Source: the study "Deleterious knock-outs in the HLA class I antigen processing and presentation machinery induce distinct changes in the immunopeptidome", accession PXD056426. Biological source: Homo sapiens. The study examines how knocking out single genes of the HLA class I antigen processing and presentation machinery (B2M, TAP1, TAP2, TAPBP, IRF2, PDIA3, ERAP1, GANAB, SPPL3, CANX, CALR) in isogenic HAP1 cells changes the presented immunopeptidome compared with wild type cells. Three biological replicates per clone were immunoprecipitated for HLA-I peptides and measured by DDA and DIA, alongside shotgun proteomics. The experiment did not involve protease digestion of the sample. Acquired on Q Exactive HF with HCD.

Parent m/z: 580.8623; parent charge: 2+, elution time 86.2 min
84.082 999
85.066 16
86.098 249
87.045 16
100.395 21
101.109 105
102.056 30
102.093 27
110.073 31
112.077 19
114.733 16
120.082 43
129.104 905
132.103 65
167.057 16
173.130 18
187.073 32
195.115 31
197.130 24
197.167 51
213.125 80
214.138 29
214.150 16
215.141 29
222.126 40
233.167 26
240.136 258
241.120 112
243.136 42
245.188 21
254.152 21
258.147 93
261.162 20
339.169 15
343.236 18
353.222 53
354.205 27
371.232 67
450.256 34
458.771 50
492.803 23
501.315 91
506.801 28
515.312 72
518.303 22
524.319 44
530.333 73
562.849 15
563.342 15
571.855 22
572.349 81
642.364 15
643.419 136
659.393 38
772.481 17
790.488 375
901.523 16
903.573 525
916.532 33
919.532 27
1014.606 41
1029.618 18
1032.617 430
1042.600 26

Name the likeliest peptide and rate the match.
- KEIFLRELI (0.99)

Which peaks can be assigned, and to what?
132.103: y_1
245.188: y_2
530.333: y_4
643.419: y_5
790.488: y_6
903.573: y_7
1032.617: y_8
258.147: b_2
371.232: b_3
518.303: b_4
916.532: b_7
458.771: b_7++
1029.618: b_8
515.312: b_8++
772.481: y_6-H2O
1014.606: y_8-H2O
240.136: b_2-H2O
241.120: b_2-NH3
353.222: b_3-H2O
354.205: b_3-NH3
450.256: b_7-NH3++
506.801: b_8-NH3++
101.109: a_1
343.236: a_3
571.855: p-H2O++
572.349: p-NH3++
215.141: internal-EI-CO
233.167: internal-IF-CO
243.136: internal-EI
261.162: internal-IF
84.082: imm K-NH3
86.098: imm L/I
102.056: imm E
120.082: imm F

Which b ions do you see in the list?
b2, b3, b4, b7 and b8.

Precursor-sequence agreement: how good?
Since the calculated m/z is 580.8555, the error works out to +11.7 ppm.

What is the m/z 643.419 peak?
m/z 643.419: y_5, the last 5 residues (LRELI), charge 1+.

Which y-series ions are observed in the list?
y1, y2, y4, y5, y6, y7 and y8.